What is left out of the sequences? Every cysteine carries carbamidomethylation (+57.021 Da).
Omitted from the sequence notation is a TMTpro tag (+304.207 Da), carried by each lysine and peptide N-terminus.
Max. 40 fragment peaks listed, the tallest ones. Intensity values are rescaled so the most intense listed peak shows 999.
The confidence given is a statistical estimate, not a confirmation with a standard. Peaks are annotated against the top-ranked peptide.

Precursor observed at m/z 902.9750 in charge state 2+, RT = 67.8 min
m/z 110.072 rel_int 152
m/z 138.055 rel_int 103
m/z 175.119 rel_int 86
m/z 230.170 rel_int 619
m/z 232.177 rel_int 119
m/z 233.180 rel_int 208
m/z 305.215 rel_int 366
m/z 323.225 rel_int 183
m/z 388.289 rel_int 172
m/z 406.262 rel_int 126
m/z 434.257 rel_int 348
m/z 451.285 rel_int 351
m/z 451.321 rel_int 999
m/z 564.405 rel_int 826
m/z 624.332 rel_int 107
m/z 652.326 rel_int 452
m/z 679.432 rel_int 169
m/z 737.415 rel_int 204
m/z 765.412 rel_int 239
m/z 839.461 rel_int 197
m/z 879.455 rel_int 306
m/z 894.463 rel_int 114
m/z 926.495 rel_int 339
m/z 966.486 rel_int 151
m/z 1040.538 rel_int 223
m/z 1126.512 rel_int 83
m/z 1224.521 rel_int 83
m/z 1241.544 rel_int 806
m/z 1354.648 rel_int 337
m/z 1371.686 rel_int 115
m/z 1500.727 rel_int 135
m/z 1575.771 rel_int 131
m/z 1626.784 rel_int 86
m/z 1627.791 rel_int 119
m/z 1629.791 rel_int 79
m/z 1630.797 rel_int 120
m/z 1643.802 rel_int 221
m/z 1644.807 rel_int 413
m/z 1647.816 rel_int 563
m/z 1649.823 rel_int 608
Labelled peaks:
y1	451.321
y2	564.405
y3	679.432
y4	839.461
y5	926.495
y6	1040.538
y8	1371.686
b1	434.257
b2	652.326
b3	765.412
b4	879.455
b5	966.486
b6	1126.512
b7	1241.544
b7-NH3	1224.521
a1	406.262
a2	624.332
a3	737.415
precursor-NH3^2	894.463
intact tag	305.215
Best candidate: EW[Dioxidation]LNSCDLK (90%)
Mods: dioxidation on W2 | Formula: C66[13C]14H127N15[15N]4O25S | Error: +1.8 ppm | Explained intensity: 57% | Bond coverage: 8 of 8 | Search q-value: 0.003 | From protein: FACT complex subunit SPT16 (SUPT16H, Q9Y5B9) | Position in protein: 884-892 | Protein's organism: Homo sapiens

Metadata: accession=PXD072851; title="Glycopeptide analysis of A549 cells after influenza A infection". Protease for the digest: trypsin. The peptide ions were fragmented by HCD.